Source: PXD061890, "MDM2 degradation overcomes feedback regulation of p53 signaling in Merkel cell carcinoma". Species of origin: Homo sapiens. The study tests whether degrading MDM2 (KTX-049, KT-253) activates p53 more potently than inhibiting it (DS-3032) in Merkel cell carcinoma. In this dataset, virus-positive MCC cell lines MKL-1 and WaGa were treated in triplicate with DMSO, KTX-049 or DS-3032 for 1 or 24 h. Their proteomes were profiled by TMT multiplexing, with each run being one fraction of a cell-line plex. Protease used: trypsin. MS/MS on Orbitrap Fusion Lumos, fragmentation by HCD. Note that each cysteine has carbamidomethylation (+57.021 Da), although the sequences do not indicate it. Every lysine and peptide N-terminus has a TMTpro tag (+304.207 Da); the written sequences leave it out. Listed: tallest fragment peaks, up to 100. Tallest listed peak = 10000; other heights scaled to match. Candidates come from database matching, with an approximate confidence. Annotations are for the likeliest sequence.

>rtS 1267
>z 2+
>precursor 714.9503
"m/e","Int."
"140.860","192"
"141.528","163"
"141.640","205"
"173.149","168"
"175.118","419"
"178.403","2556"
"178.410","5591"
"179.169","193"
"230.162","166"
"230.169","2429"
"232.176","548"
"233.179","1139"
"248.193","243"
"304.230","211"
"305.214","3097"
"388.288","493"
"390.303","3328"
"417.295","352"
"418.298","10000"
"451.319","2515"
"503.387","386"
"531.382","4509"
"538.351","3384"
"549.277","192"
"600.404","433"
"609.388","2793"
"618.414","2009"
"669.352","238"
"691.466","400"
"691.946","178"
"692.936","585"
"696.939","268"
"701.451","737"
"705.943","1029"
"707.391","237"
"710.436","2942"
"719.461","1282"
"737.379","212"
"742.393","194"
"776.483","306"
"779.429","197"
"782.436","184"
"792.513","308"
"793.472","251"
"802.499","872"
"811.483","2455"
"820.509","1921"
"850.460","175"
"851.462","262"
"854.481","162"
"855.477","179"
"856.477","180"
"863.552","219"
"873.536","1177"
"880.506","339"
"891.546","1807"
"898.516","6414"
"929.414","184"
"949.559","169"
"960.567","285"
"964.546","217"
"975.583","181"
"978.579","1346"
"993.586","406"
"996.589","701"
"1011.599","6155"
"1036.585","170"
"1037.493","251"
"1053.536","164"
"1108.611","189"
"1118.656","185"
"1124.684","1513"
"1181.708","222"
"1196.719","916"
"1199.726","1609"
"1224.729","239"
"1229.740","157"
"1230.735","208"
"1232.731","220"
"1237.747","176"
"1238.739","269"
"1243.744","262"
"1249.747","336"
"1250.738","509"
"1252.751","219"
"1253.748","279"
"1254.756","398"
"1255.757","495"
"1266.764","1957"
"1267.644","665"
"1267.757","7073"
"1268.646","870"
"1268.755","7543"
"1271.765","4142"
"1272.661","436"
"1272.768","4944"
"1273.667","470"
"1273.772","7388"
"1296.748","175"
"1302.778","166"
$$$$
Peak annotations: y1 +K (451.319), y2 +S (538.351), y3 +A (609.388), y4 +T (710.436), y5 +T (811.483), y6 +S (898.516), y7 +I (1011.599), b1 +I (418.298), b2 +I (531.382), b3 +S (618.414), b4 +T (719.461), b5 +T (820.509), b6 +A (891.546), b7 +S (978.579), y5-H2O (793.472), y6-H2O (880.506), y7-H2O (993.586), b3-H2O (600.404), b4-H2O (701.451), b5-H2O (802.499), b6-H2O (873.536), b7-H2O (960.567), a1 (390.303), a2 (503.387), a4 (691.466), a5 (792.513), a6 (863.552), prec-H2O++ (705.943), whole tag (305.214)
Putative peptide: IISTTASK, 99%
PTMs: only the fixed ones; Elemental formula: C51[13C]14H115N11[15N]4O19; Theoretical neutral mass: 1427.8845 Da; Precursor mass error: +1.1 ppm; Explained intensity: 49%; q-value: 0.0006; Protein: Vesicle-associated membrane protein-associated protein B/C (VAPB, O95292); Protein positions: 140-147; Taxon: Homo sapiens; Measured neutral mass: 1427.886 Da; Order taken from the database: none